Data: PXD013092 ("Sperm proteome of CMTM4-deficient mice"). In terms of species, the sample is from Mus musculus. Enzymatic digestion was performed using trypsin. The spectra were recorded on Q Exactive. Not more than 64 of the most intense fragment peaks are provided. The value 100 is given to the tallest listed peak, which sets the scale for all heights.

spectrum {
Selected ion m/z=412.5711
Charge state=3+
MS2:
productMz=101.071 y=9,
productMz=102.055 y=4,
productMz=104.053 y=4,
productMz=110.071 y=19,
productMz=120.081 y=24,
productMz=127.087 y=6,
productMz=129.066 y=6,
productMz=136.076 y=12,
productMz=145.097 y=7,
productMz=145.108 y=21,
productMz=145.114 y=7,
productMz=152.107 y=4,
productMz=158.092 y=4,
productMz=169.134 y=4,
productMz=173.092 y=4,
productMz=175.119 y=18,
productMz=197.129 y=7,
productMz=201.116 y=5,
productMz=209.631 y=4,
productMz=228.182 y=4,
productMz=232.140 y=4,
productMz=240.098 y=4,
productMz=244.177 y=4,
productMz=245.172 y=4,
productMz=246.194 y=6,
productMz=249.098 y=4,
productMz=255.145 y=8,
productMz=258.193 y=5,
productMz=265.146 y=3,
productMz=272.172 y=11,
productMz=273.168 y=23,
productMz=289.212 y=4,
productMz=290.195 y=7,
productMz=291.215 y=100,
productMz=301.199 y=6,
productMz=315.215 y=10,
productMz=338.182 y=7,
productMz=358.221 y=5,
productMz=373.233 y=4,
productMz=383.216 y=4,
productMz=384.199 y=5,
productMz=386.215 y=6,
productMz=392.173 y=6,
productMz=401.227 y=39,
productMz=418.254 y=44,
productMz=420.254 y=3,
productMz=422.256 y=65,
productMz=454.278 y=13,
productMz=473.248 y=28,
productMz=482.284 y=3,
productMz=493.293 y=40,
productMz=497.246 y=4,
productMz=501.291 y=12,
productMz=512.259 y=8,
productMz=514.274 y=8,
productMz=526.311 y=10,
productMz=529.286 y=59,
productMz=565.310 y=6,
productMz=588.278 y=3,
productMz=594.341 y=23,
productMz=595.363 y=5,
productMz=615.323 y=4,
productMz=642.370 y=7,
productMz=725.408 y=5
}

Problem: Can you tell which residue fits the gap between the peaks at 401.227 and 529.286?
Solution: Difference 128.059, in line with glutamine (Q) (residue mass 128.059).

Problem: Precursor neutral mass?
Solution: 1234.691 Da, where the mass equals 3 times (m/z − 1.00728).

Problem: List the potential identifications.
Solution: (itraq4)-QQQLTAMK(itraq4)
Match probability: 0.99

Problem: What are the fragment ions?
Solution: 291.215 y1; 422.256 y2; 493.293 y3; 594.341 y4; 273.168 b1; 401.227 b2; 529.286 b3; 642.370 b4; 383.216 b2-H2O; 384.199 b2-NH3; 512.259 b3-NH3; 725.408 b5-H2O; 245.172 a1; 373.233 a2; 501.291 a3; 145.097 int(TA-CO); 173.092 int(TA); 101.071 Q immonium; 104.053 M immonium; 145.108 tag ion